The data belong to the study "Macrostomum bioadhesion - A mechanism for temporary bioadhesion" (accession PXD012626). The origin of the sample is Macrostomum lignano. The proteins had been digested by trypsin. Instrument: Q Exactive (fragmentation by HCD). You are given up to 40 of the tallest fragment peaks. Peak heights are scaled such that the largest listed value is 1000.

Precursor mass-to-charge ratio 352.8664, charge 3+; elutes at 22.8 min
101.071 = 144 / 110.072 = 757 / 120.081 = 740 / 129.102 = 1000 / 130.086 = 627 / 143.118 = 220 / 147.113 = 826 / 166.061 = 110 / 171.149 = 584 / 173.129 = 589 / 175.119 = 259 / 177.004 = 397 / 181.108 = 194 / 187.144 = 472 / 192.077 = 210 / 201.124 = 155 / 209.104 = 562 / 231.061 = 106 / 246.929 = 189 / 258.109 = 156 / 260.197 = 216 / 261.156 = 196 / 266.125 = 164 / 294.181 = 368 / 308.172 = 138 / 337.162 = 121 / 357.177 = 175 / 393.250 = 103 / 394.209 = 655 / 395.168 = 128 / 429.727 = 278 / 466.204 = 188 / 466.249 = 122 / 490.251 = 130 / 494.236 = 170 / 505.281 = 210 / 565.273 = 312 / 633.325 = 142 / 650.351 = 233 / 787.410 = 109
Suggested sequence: VVAHQEVFK
Confidence: 99%
Mods: none | Monoisotopic mass: 1055.5764 Da | Error: +0.9 ppm | Cleavages seen: 6 of 8 | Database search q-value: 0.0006 | Residues the ladder does not order: Q5-E6
Ion assignments: 147.113 -> y_1+; 294.181 -> y_2+; 393.250 -> y_3+; 650.351 -> y_5+; 787.410 -> y_6+; 394.209 -> y_6++; 429.727 -> y_7++; 129.102 -> y_1-H2O+; 130.086 -> y_1-NH3+; 633.325 -> y_5-NH3+; 171.149 -> a_2+; 181.108 -> AH-CO internal; 209.104 -> AH internal; 258.109 -> QE internal; 266.125 -> HQ internal; 308.172 -> VAH internal; 337.162 -> AHQ internal; 357.177 -> QEV internal; 395.168 -> HQE internal; 466.204 -> AHQE internal; 494.236 -> HQEV internal; 101.071 -> immonium Q; 110.072 -> immonium H; 120.081 -> immonium F